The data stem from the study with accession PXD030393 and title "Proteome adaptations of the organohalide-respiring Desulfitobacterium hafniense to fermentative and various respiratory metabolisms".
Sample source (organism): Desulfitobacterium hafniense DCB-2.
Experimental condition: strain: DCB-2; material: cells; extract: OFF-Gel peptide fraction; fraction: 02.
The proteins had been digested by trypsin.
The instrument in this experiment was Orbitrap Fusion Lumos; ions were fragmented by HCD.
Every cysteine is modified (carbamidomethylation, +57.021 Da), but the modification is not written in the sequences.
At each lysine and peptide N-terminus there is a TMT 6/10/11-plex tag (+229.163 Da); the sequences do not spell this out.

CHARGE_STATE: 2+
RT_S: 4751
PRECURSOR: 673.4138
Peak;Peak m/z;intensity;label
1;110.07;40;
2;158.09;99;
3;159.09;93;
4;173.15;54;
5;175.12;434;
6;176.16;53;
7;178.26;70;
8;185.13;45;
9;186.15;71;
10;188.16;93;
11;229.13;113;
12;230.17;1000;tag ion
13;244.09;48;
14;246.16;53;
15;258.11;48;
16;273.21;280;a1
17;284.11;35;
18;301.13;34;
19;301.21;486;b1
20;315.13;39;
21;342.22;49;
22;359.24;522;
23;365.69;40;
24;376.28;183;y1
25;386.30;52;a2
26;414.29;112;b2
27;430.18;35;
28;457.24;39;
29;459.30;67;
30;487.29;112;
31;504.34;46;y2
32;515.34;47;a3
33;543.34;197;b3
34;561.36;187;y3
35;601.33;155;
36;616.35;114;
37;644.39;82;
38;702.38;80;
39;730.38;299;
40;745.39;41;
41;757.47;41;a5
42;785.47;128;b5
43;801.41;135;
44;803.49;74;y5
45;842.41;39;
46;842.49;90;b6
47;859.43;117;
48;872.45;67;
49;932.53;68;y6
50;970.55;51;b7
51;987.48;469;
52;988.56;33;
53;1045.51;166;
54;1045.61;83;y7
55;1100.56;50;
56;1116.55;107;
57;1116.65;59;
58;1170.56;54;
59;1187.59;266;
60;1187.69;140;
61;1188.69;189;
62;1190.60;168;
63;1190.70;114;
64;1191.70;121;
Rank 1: ALEELGQK 0.99
Mods: only the fixed ones
Theoretical neutral mass: 1344.8019 Da
Explained intensity: 37%
Backbone bonds with an ion: 6 of 7
Source protein: Uncharacterized protein (Dhaf_4202, B8FTW7)
Residues: 111-118
Taxon: Desulfitobacterium hafniense
Further peaks fit a co-eluting peptide: AWNEAADLAR (2+, m/z 673.36): y1 175.12, y2 246.16, y3 359.24, b2 487.29, b3 601.33, y6 616.35, b4 730.38, y7 745.39, b5 801.41, y8 859.43, b6 872.45, b7 987.48, y9 1045.51, b8 1100.56